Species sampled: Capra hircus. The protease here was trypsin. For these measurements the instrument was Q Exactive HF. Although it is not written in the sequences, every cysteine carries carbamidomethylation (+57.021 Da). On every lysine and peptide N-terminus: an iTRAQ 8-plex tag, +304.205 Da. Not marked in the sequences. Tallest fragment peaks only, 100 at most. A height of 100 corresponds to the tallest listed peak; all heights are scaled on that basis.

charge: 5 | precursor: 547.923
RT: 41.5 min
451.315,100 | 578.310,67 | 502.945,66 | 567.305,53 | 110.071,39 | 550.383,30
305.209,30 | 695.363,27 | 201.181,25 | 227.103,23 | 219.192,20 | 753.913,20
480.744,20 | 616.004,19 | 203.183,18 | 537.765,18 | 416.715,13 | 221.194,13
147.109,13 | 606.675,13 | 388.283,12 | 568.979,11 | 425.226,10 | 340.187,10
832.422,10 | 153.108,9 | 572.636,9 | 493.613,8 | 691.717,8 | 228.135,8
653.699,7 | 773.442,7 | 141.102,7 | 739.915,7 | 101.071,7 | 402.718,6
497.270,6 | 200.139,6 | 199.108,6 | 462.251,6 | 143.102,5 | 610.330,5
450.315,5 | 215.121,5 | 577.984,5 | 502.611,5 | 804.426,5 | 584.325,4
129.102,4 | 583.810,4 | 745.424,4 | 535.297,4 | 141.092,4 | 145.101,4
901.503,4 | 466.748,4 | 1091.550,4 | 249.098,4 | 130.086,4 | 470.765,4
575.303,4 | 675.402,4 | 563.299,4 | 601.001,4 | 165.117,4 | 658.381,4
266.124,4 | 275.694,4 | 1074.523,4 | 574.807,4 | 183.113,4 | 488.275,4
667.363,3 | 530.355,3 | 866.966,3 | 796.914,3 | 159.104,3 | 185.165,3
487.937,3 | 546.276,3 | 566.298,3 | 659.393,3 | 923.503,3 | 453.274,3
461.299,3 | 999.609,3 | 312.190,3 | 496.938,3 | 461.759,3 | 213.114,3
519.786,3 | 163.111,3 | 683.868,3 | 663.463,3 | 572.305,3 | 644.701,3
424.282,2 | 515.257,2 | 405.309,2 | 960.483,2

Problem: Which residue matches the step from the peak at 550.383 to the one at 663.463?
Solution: A gap of 113.080 fits leucine or isoleucine (L/I), residue mass 113.084.

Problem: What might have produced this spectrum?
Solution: FDQHQNKPEILNLVK
Assignment confidence: 99%

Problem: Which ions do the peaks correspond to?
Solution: 101.07 is Imm-Q, 110.07 is Imm-H, 199.11 is int PE-CO, 200.14 is int LN-CO, 227.10 is int PE, 228.14 is int LN, 266.12 is int QH, 275.69 is y2(2+), 305.21 is intact tag, 340.19 is int PEI, 416.72 is b4(2+), 424.28 is a1, 451.32 is y1, 480.74 is b5(2+), 502.95 is b7(3+), 530.36 is int KP, 535.30 is b8(3+), 537.77 is b6(2+), 550.38 is y2, 567.31 is b2, 578.31 is b9(3+), 616.00 is b10(3+), 653.70 is b11(3+), 663.46 is y3, 667.36 is a3, 675.40 is int QNK, 691.72 is b12(3+), 695.36 is b3, 753.91 is b7(2+), 773.44 is int NKPE, 804.43 is a4, 832.42 is b4, 866.97 is b9(2+), 923.50 is b10(2+), 960.48 is b5, 1074.52 is b6

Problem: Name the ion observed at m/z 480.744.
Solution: Ion: b5(2+). m/z: 480.744. Corresponds to the first 5 residues (FDQHQ), charge 2+.